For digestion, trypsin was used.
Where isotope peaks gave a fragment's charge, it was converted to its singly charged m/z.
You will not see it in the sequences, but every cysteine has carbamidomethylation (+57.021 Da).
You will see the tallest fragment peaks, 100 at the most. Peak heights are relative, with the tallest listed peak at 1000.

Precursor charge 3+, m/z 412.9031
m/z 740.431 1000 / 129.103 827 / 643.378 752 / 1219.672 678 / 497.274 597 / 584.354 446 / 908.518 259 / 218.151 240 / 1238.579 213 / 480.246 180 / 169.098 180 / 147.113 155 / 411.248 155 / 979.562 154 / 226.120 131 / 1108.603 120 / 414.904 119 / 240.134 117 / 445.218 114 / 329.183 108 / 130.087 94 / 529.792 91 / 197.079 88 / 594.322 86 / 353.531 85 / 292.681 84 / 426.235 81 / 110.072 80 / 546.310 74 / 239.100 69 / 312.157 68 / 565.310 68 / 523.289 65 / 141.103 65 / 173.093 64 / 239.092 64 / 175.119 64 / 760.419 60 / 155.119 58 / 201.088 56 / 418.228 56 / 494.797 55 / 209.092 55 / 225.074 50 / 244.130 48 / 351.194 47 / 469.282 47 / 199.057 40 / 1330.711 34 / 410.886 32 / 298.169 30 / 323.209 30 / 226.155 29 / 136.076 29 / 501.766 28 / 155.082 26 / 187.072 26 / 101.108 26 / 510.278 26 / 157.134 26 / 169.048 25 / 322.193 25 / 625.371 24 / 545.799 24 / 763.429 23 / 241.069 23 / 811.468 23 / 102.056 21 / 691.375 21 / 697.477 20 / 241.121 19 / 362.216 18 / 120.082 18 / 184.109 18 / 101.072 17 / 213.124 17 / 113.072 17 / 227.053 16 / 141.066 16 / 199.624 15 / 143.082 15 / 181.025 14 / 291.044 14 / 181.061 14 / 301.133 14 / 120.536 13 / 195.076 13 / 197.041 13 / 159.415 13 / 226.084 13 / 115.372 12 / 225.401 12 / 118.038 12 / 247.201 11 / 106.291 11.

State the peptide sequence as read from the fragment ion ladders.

For precursor m/z 412.9031 and charge 3+: neutral mass 1235.687 Da.

y ladder as read from the C-terminus, with water plus a proton (19.018) as the base:
y1 147.113: +128.095 = K
y2 218.151: +71.038 = A
y4 418.228: +200.077 = a mass that would fit A + E
y6 643.378: +225.150 = a mass that would fit K + P
y7 740.431: +97.053 = P
y8 811.468: +71.037 = A
y9 908.518: +97.050 = P
y10 979.562: +71.044 = A
y11 1108.603: +129.041 = E
From: last y ion; to: whole peptide (MH+); difference: 128.09 = K

b series (read from the N-terminus; start 1.007, a proton):
b(n) 329.183: +328.176 = unidentified residues
b(n) 426.235: +97.052 = P
b(n) 497.274: +71.039 = A
b(n) 594.322: +97.048 = P
b(n) 691.375: +97.053 = P

Across the two ladders, b 691.375 to the complement of y 418.228: 128.10 = K

Sequence with mass gaps: KEAPAPPK[gap 200.077]AK.

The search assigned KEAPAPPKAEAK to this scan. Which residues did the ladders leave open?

The gap of 200.077 is AE, calculated 200.080.
Total: 1235.687 Da calculated, 1235.687 Da from the precursor.

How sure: confident
Identified fragments: 740.43 y7, 129.10 y1-H2O, 643.38 y6, 497.27 b5, 908.52 y9, 218.15 y2, 480.25 b5-NH3, 169.10 internal AP, 147.11 y1, 979.56 y10, 1108.60 y11, 240.13 b2-H2O, 329.18 b3, 130.09 y1-NH3, 594.32 b6, 426.24 b4, 312.16 b3-NH3, 523.29 internal PPKAE, 141.10 internal AP-CO, 173.09 internal EA-CO, 201.09 internal EA, 418.23 y4, 323.21 internal PPK, 226.16 internal PK, 501.77 b10-NH3++, 101.11 a1, 510.28 b10++, 322.19 y6++, 625.37 y6-H2O, 545.80 b11++, 811.47 y8, 102.06 immonium E, 691.38 b7, 241.12 b2-NH3